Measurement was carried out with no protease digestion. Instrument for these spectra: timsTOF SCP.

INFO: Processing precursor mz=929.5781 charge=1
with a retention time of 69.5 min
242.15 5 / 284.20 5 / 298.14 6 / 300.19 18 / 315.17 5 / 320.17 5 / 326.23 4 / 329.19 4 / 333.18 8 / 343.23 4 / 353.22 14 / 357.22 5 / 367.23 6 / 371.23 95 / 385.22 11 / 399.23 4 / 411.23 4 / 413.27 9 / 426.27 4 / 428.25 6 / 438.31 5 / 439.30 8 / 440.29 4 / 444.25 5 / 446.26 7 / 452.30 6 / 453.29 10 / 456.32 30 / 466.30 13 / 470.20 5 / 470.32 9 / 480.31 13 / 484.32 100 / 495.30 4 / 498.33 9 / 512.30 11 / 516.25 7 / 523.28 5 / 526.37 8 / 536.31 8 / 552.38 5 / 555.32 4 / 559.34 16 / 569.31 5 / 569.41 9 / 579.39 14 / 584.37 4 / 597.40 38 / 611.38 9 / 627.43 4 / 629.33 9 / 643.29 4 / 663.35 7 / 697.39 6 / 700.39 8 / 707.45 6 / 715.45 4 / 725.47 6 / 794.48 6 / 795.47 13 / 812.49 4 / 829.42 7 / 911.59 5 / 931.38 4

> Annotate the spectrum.
y(3) at 333.18, y(4) at 446.26, y(5) at 559.34, b(3) at 300.19, b(4) at 371.23, b(5) at 484.32, b(6) at 597.40, b(7) at 725.47, b(8) at 812.49, y(3)-H2O at 315.17, y(4)-H2O at 428.25, b(4)-H2O at 353.22, b(5)-H2O at 466.30, b(6)-H2O at 579.39, b(7)-H2O at 707.45, b(8)-H2O at 794.48, b(8)-NH3 at 795.47, a(4) at 343.23, a(5) at 456.32, a(6) at 569.41, internal-LQ at 242.15, internal-LVA at 284.20, internal-LQS at 329.19, internal-AILQ at 426.27

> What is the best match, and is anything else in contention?
SLVAILQSV
Match probability: 99%

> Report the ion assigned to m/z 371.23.
m/z 371.23, ion b(4), the first 4 residues (SLVA), charge 1+.

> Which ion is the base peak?
Ion b(5) is the peak at m/z 484.32: the first 5 residues (SLVAI), charge 1+.

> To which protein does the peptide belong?
Interferon alpha-inducible protein 27-like protein 1 (IFI27L1, Q96BM0), residues 66 to 74.

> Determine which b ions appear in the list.
b3, b4, b5, b6, b7 and b8.